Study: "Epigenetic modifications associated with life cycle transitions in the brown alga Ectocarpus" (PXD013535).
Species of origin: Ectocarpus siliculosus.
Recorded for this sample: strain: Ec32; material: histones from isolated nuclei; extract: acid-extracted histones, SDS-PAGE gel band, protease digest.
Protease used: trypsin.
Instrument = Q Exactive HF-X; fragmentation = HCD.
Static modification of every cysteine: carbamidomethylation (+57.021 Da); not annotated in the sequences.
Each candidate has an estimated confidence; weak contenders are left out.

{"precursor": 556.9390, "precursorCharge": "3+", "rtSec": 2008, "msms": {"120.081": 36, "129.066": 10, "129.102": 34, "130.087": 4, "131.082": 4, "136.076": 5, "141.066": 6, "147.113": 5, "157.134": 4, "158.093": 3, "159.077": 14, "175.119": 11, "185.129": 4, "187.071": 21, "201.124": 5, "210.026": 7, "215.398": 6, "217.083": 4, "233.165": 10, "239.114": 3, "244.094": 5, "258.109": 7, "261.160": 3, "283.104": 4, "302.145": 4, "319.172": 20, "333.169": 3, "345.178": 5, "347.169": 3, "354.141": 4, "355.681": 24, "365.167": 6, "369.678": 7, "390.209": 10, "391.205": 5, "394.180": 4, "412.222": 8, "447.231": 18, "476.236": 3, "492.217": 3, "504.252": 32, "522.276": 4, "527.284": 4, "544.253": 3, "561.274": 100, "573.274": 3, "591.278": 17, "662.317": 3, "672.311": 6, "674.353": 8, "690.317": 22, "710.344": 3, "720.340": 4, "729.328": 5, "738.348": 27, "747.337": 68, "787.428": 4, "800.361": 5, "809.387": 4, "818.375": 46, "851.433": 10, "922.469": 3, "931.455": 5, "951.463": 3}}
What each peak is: 175.12: y1, 319.17: y3, 390.21: y4, 447.23: y5, 504.25: y6, 561.27: y7, 690.32: y8, 747.34: y9, 818.38: y10, 931.46: y11, 217.08: b2, 345.18: b3, 492.22: b4, 591.28: b5, 738.35: b6, 369.68: b6++, 851.43: b7, 922.47: b8, 158.09: y1-NH3, 302.15: y3-NH3, 544.25: y7-NH3, 672.31: y8-H2O, 729.33: y9-H2O, 365.17: y9-H2O++, 800.36: y10-H2O, 527.28: b5-CH4SO, 573.27: b5-H2O, 674.35: b6-CH4SO, 720.34: b6-H2O, 129.07: int AG, 157.13: int IA-CO, 159.08: int GE-CO, 185.13: int IA, 187.07: int GE, 233.17: int FI-CO, 244.09: int GEG, 258.11: int AGE, 261.16: int FI, 394.18: int M[Oxidation]VF, 522.28: int KM[Oxidation]VF, 120.08: immonium F
Best hit: TDKM[Oxidation]VFIAGEGGGAGSR
Confidence in the match: 0.99
PTMs: oxidation on M4
Chemical formula: C69H113N21O25S
Matched intensity: 79%
Cleavages seen: 14 of 16
Measured neutral mass: 1667.795 Da
Residues whose order the peaks leave open: T1-D2, G15-S16